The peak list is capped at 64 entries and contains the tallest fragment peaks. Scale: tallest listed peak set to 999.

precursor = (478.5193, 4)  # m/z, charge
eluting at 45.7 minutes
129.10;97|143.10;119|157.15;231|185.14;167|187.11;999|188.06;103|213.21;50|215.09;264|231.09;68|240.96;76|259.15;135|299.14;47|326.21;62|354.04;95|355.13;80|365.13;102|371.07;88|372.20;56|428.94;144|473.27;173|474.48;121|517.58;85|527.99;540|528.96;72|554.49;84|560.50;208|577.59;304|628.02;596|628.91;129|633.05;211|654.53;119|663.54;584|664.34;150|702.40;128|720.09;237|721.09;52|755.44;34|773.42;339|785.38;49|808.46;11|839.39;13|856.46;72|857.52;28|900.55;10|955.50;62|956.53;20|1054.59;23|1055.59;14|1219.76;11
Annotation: y4 = 560.50, y6 = 785.38, y7 = 856.46, y7++ = 428.94, y8 = 955.50, y9 = 1054.59, y9++ = 527.99, y10++ = 577.59, y12++ = 663.54, y13++ = 720.09, b2 = 215.09, b4 = 473.27, y1-H2O = 129.10, y2-NH3 = 259.15, y12-H2O++ = 654.53, b3-H2O = 326.21, a2 = 187.11, y11++ or b12++ = 628.02
Interpretation: DVEEIATVVVAKPRQEK (confidence 99%)
PTMs: none
Molecular formula: C83H143N23O28
Monoisotopic mass: 1910.0473 Da
Mass error: +0.4 ppm
Bonds covered: 9 of 16
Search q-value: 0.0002
From protein: Protein LLP homolog (Llph, Q9D945)
Position in protein: 43-59
Observed mass: 1910.048 Da
Order not fixed by the main ion series: D1-V2, A6-T7, K12-P13, R14-K17

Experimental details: Sample source (organism): Mus musculus. Recorded for this sample: strain: Swiss; material: brain synaptic membrane fraction; time: postnatal day 15; extract: immunoprecipitation, on-bead tryptic digest. The sample was digested using trypsin. Acquired on Orbitrap Fusion Lumos with HCD. Fragment m/z values are accurate only to about 0.5.